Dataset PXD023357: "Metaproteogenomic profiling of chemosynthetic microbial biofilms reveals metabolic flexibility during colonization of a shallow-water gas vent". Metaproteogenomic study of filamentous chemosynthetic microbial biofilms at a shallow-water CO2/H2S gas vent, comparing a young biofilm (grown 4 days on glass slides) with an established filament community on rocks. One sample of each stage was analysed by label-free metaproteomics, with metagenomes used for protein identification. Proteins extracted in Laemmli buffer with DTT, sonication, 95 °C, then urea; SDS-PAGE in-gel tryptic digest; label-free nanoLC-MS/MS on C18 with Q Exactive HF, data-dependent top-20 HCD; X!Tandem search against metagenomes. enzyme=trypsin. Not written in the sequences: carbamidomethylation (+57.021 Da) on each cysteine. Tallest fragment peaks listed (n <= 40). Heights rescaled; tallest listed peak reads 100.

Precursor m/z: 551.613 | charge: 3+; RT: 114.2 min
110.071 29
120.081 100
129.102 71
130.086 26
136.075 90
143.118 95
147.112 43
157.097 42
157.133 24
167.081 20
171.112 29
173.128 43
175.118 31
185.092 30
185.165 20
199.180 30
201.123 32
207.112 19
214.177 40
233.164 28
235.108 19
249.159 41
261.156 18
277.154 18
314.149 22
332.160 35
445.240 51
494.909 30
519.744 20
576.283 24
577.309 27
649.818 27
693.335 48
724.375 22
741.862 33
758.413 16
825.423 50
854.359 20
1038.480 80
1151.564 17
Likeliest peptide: AVPSFIGGSADLAPSNK + a sodium ion in place of a proton (+21.982 Da) (site open) - probable
Annotation:
110.071 29 ?
120.081 100 imm F
129.102 71 y1-H2O
130.086 26 y1-NH3
136.075 90 ?
143.118 95 a2
147.112 43 y1
157.097 42 internal-PS-CO
157.133 24 ?
167.081 20 internal-PS-H2O
171.112 29 b2
173.128 43 ?
175.118 31 ?
185.092 30 internal-PS
185.165 20 ?
199.180 30 ?
201.123 32 ?
207.112 19 internal-SF-CO
214.177 40 ?
233.164 28 ?
235.108 19 internal-SF
249.159 41 ?
261.156 18 y2
277.154 18 ?
314.149 22 internal-PSF-H2O
332.160 35 internal-PSF
445.240 51 y4
494.909 30 y15+++
519.744 20 y11++
576.283 24 y12++
577.309 27 ?
649.818 27 y13++
693.335 48 y14++
724.375 22 ?
741.862 33 y15++
758.413 16 ?
825.423 50 ?
854.359 20 ?
1038.480 80 y11
1151.564 17 y12